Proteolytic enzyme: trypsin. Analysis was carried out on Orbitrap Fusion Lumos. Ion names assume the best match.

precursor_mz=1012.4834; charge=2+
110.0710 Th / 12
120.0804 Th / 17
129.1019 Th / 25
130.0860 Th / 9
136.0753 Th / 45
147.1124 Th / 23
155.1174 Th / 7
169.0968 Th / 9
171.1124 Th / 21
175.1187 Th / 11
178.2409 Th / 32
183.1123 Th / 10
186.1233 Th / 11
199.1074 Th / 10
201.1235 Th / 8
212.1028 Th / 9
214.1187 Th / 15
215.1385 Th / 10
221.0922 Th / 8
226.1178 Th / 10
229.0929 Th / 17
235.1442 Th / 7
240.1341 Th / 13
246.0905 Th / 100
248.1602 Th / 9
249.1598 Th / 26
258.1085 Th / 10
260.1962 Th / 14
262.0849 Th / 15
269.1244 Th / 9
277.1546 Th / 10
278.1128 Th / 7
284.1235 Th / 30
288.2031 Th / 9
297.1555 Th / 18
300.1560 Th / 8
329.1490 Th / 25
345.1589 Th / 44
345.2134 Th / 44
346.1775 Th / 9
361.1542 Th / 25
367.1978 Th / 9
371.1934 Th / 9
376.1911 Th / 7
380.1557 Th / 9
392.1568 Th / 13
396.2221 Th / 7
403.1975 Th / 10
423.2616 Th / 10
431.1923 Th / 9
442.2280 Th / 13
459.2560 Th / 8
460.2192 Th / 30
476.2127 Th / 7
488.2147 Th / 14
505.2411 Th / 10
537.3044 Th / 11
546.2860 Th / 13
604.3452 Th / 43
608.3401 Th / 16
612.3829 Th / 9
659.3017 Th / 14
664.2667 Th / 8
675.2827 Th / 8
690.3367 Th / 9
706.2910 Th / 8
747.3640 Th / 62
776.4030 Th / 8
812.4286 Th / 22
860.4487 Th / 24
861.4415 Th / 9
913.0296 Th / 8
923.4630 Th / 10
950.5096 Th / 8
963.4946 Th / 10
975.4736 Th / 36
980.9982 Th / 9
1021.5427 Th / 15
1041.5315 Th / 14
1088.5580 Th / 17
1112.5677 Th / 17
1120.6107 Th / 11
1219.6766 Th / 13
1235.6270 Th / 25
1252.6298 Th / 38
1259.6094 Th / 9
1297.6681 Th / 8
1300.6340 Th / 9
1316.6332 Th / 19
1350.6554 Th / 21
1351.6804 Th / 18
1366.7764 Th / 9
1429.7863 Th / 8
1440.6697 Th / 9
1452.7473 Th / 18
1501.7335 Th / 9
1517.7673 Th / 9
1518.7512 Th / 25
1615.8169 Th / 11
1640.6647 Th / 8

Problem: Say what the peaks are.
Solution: y1 = 147.1124 | y2 = 260.1962 | y3 = 423.2616 | y4 = 537.3044 | y5 = 608.3401 | y7 = 812.4286 | y9 = 1041.5315 | y10 = 1112.5677 | y11 = 1259.6094 | y12 = 1316.6332 | b2 = 246.0905 | b3 = 345.1589 | y1-H2O = 129.1019 | y1-NH3 = 130.0860 | y8-NH3 = 923.4630 | y12-CH4SO = 1252.6298 | y14-CH4SO = 1452.7473 | y15-CH4SO = 1615.8169 | b6-H2O = 690.3367 | F immonium = 120.0804 | Y immonium = 136.0753

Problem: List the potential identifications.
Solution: MNVYTVGM(ox)ATQGFANYLK, probability 0.99